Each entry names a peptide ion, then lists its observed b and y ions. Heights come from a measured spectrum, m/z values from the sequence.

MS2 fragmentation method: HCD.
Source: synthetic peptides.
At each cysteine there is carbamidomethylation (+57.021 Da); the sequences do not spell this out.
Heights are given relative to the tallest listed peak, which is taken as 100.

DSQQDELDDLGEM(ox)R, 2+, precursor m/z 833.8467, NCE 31
[851.356]=100 "y7";[508.218]=97 "y4";[1208.510]=75 "y10";[964.440]=72 "y8";[621.302]=58 "y5"
[736.329]=57 "y6";[1093.483]=43 "y9";[322.154]=29 "y2";[1336.568]=27 "y11";[459.183]=22 "b4"
[331.125]=21 "b3";[203.066]=16 "b2";[574.210]=16 "b5";[175.119]=14 "y1";[451.197]=14 "y3"
[703.253]=11 "b6";[816.337]=8 "b7";[668.788]=2 "y11 2+";[931.364]=1 "b8"

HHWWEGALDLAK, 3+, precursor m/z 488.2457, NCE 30
[687.404]=100 "y7";[275.125]=72 "b2";[324.146]=45 "b4 2+";[461.204]=45 "b3";[647.284]=39 "b4"
[559.345]=38 "y5";[816.446]=38 "y8";[446.261]=35 "y4";[331.234]=26 "y3";[417.178]=20 "b6 2+"
[218.150]=18 "y2";[630.382]=18 "y6";[388.667]=17 "b5 2+";[147.113]=14 "y1";[904.385]=10 "b7"
[833.348]=9 "b6";[452.696]=7 "b7 2+";[566.752]=7 "b9 2+";[280.176]=5 "y5 2+";[776.326]=5 "b5"
[1132.496]=4 "b9";[231.106]=3 "b3 2+";[1002.525]=2 "y9"

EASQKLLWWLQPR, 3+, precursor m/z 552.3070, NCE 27
[513.314]=100 "y4";[699.394]=70 "y5";[400.230]=48 "y3";[272.172]=33 "y2";[885.473]=20 "y6"
[727.917]=17 "y11 2+";[350.200]=14 "y5 2+";[443.240]=10 "y6 2+";[257.161]=8 "y4 2+";[770.441]=8 "b7"
[620.372]=7 "y9 2+";[201.087]=6 "b2";[956.520]=6 "b8";[657.357]=5 "b6";[175.119]=3 "y1"
[763.436]=3 "y12 2+";[998.557]=3 "y7";[684.401]=2 "y10 2+";[1111.641]=2 "y8";[544.273]=1 "b5"
[571.803]=1 "b9 2+"

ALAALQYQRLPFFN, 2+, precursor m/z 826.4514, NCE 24
[1128.652]=100 "b10";[524.250]=92 "y4";[1084.557]=33 "y8";[1212.616]=30 "y9";[327.203]=29 "b4"
[280.129]=26 "y2";[1015.568]=20 "b9";[637.334]=19 "y5";[256.166]=18 "b3";[793.436]=18 "y6"
[1372.774]=18 "b12";[440.287]=17 "b5";[921.494]=16 "y7";[760.425]=15 "b13 2+";[686.890]=13 "b12 2+"
[1325.700]=13 "y10";[508.288]=11 "b9 2+";[731.409]=11 "b7";[568.345]=10 "b6";[185.128]=9 "b2"
[564.830]=8 "b10 2+";[613.356]=6 "b11 2+";[734.391]=5 "y12 2+";[859.467]=5 "b8";[1396.737]=4 "y11"
[133.061]=3 "y1";[663.354]=3 "y10 2+";[698.872]=3 "y11 2+";[1467.774]=3 "y12";[427.198]=2 "y3"

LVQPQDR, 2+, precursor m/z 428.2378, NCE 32
[515.257]=100 "y4";[643.316]=35 "y5";[175.119]=17 "y1";[213.160]=17 "b2";[290.146]=10 "y2"
[742.384]=7 "y6";[418.204]=6 "y3";[341.218]=5 "b3";[258.132]=4 "y4 2+"

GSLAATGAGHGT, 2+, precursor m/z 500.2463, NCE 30
[671.311]=100 "y8";[600.274]=88 "y7";[742.348]=74 "y9";[499.226]=61 "y6";[258.145]=39 "b3"
[329.182]=31 "b4";[314.146]=21 "y3";[371.167]=20 "y4";[442.204]=12 "y5";[400.219]=9 "b5"
[120.066]=8 "y1";[145.061]=4 "b2";[428.220]=4 "y10 2+";[855.432]=4 "y10";[300.640]=3 "y7 2+"
[501.267]=3 "b6";[177.087]=1 "y2";[558.288]=1 "b7"

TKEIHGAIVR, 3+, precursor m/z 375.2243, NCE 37
[515.330]=100 "y5";[326.698]=59 "y6 2+";[175.119]=36 "y1";[652.389]=26 "y6";[458.309]=16 "y4"
[387.271]=14 "y3";[274.187]=12 "y2";[359.193]=5 "b3";[765.473]=5 "y7";[230.150]=4 "b2"
[383.240]=3 "y7 2+";[894.516]=3 "y8";[305.171]=2 "b5 2+";[447.761]=1 "y8 2+"